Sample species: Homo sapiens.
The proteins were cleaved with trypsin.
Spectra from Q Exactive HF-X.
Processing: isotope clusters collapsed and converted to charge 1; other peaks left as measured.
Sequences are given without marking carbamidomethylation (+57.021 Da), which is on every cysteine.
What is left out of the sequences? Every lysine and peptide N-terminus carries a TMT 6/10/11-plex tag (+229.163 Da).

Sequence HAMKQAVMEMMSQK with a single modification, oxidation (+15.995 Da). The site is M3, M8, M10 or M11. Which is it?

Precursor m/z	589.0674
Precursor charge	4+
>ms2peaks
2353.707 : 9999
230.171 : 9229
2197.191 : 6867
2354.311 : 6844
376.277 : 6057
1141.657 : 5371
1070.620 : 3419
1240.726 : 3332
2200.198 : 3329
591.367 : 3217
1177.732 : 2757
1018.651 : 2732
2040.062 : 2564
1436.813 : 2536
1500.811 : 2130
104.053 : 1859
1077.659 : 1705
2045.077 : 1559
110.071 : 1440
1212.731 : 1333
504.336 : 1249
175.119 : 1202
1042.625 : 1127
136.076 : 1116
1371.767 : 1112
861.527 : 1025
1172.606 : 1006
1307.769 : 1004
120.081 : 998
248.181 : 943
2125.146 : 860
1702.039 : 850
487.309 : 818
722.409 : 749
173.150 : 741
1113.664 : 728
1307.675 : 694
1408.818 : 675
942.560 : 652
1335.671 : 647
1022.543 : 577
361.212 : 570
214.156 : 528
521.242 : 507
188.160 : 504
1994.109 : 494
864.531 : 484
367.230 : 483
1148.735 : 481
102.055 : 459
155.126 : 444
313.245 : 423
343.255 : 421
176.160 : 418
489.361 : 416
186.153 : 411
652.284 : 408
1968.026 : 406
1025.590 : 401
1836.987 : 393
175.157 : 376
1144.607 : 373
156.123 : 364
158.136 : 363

Checked against b5 at 1070.620, b6 at 1141.657 and b7 at 1240.726: M3 fits, no fit for M8. It is M3, and not M10, that fits b5 at 1070.620, b6 at 1141.657 and b7 at 1240.726. The fragment evidence, b5 at 1070.620, b6 at 1141.657 and b7 at 1240.726, agrees with M3 but not with M11. The modification is on M3: HAM(+15.99)KQAVMEMMSQK.

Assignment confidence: secure, 99%
Peaks accounted for: cleaved tag (230.171); y1 (376.277); b6 (1141.657); b5 (1070.620); b7 (1240.726); y3 (591.367); b9-CH4SO (1436.813); b9 (1500.811); immonium M (104.053); b6-CH4SO (1077.659); immonium H (110.071); a7 (1212.731); y2 (504.336); a5 (1042.625); b8 (1371.767); b8-CH4SO (1307.769); y2-NH3 (487.309); y4 (722.409); a6 (1113.664); b4 (942.560); b1 (367.230); immonium E (102.055)